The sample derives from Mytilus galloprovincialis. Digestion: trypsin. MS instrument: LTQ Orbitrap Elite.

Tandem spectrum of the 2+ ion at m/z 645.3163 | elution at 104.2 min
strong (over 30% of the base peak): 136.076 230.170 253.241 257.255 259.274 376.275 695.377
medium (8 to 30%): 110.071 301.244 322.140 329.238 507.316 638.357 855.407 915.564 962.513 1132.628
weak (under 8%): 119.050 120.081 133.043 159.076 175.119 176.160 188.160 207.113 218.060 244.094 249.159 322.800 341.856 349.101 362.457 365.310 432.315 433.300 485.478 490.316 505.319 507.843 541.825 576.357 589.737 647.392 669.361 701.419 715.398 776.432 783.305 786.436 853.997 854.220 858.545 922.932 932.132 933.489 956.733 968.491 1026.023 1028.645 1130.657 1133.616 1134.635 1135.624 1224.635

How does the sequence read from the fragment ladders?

The precursor appears at m/z 645.3163 with charge 2+; its neutral mass is 1288.618 Da.

y series from the C-terminal end, starting value H2O + H+ (19.018):
y1 376.275: +357.257 = K(+229.16)
y2 507.316: +131.041 = M
y3 638.357: +131.041 = M
y4 695.377: +57.020 = G
y5 855.407: +160.030 = C(+57.02)
y6 968.491: +113.084 = L/I
From the final y ion to the whole peptide (MH+): 321.13 = a gap that this step does not resolve

Stepping through the b ions from the N-terminus, beginning from a proton (1.007):
b2 159.076: +158.069 = maybe A + S, or G + T; order not shown
b3 322.140: +163.064 = Y

Sequence with mass gaps: <gap 158.069>YLC(cam)GMMK(tmt). L = Leu or Ile.

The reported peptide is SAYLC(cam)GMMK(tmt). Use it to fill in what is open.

158.069 = SA (calculated 158.069)
The peptide's calculated mass is 1288.618 Da.

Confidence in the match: 99%
Fragment matches: 376.275 = y1 +K(tmt) | 507.316 = y2 +M | 638.357 = y3 +M | 695.377 = y4 +G | 855.407 = y5 +C(cam) | 968.491 = y6 +L | 159.076 = b2 +SA | 322.140 = b3 +Y | 349.101 = int. C(cam)GM | 133.043 = C(cam) immonium | 136.076 = Y immonium | 230.170 = tag ion